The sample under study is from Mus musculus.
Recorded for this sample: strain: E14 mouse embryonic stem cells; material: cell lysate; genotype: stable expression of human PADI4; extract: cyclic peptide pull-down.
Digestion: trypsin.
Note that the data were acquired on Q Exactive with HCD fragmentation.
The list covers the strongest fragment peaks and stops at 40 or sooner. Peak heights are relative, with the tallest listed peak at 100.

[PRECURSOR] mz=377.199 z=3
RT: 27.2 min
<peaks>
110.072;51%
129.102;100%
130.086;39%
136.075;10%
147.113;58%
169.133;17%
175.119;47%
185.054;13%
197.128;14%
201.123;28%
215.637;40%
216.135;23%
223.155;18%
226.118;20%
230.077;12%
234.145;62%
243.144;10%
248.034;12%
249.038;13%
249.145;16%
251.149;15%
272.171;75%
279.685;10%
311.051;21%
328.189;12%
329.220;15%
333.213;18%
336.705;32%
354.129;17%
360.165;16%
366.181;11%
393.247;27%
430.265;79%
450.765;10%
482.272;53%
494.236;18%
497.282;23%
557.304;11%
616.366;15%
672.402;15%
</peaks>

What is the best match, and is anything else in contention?
NDDLNKPVSK
How sure: 99%

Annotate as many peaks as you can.
y1-18 at 129.10 | y1-17 at 130.09 | y1 at 147.11 | y4(2+) at 215.64 | y2-18 at 216.14 | b2 at 230.08 | y2 at 234.15 | y5(2+) at 279.69 | y6-17(2+) at 328.19 | y3 at 333.21 | y6(2+) at 336.71 | y7(2+) at 393.25 | y4 at 430.27 | y8(2+) at 450.77 | y6 at 672.40

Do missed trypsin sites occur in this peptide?
There are none.

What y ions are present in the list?
y1, y2, y3, y4, y5, y6, y7 and y8.

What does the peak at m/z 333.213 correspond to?
What appears at m/z 333.213 is y3, namely the last 3 residues (VSK), charge 1+.